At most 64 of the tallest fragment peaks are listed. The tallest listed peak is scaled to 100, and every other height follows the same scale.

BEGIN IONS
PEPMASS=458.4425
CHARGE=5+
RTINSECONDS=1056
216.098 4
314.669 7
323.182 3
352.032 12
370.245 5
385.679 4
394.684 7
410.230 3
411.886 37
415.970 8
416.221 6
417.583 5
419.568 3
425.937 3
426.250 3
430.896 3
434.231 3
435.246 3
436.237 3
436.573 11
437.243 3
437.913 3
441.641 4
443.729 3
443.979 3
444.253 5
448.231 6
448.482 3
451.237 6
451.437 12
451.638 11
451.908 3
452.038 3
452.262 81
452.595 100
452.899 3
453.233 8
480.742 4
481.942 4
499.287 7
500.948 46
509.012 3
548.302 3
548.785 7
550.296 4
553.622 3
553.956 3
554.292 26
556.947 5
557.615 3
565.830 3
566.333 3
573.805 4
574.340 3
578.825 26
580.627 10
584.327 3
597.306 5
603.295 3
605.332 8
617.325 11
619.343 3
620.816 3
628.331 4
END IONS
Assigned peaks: y12+++ at 481.942, y13+++ +G at 500.948, y14+++ +C(cam) at 554.292, y15+++ +E at 597.306, b3 +KQL at 370.245, b4 +E at 499.287, b5 +E at 628.331, b5++ at 314.669, b6++ +C(cam) at 394.684, b6-H2O++ at 385.679
Possible sequences:
#1 KQLEEC(cam)GLM(ox)EKAPEKGRRL | 35%
#2 something else | 65%

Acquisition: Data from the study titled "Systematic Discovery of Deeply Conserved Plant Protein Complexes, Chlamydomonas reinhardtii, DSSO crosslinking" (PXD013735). Organism(s): Chlamydomonas reinhardtii. Co-fractionation and crosslinking mass spectrometry to discover conserved protein complexes in Chlamydomonas reinhardtii. A native cell extract was separated by size exclusion chromatography. Each fraction was crosslinked with DSSO and digested with trypsin or chymotrypsin, and each digest was run twice. Experimental condition: run type: fraction series; strain: UTEX 90; material: whole-cell native extract; treatment: DSSO crosslinking (0.5 mM, 1 hour); extract: size exclusion chromatography fraction of native extract; fraction: SEC fraction 14. Digestion was done with chymotrypsin. Instrument: Orbitrap Fusion Lumos, CID.